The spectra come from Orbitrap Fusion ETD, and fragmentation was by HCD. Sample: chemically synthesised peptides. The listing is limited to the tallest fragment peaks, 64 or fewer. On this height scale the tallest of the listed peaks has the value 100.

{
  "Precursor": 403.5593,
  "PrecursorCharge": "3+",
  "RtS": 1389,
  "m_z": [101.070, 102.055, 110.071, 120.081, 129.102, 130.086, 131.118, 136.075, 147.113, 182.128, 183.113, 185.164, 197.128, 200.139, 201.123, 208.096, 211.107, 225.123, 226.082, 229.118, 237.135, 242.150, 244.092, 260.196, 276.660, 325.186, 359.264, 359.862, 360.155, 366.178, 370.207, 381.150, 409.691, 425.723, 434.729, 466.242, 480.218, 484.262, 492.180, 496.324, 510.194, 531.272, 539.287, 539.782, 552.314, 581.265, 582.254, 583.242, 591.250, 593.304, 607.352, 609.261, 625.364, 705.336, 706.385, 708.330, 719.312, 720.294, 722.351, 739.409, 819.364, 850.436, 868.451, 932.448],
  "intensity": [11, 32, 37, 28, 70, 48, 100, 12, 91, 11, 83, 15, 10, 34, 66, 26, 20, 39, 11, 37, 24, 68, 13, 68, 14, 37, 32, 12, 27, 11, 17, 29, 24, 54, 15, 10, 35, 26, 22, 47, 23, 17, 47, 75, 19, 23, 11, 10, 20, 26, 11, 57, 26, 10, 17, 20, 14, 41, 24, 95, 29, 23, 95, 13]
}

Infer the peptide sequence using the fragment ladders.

Taking the precursor at m/z 403.5593 with its charge of 3+, we get a neutral mass of 1207.656 Da.

y ions in order from the C-terminus, measured from water plus a proton (19.018):
y1 147.113: +128.095 = K
y2 260.196: +113.083 = L/I
y3 359.264: +99.068 = V
y4 496.324: +137.060 = H
y5 625.364: +129.040 = E
y6 739.409: +114.045 = N
y7 868.451: +129.042 = E
Spacing between the final y ion and MH+: 340.21 = an open gap

From these steps alone: <340.21>ENEHVLK. Each L may be isoleucine.

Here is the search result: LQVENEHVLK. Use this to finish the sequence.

The gap of 340.21 is LQV, calculated 340.211.
Calculated mass 1207.656 Da; observed 1207.656 Da.

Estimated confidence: 99%
Assigned peaks: 101.070 [imm. Q] | 102.055 [imm. E] | 110.071 [imm. H] | 129.102 [y1-18] | 130.086 [y1-17] | 147.113 [y1] | 201.123 [int(VE-28)] | 211.107 [int(VE-18)] | 225.123 [b2-17] | 226.082 [int(EN-18)] | 229.118 [int(VE)] | 237.135 [int(HV)] | 242.150 [b2] | 244.092 [int(EN)] | 260.196 [y2] | 359.264 [y3] | 366.178 [int(EHV)] | 370.207 [y6^2] | 381.150 [int(NEH)] | 434.729 [y7^2] | 480.218 [int(NEHV)] | 484.262 [y8^2] | 496.324 [y4] | 510.194 [int(ENEH)] | 539.287 [y9-18^2] | 539.782 [y9-17^2] | 607.352 [y5-18] | 625.364 [y5] | 739.409 [y6] | 868.451 [y7] | 932.448 [b8-17]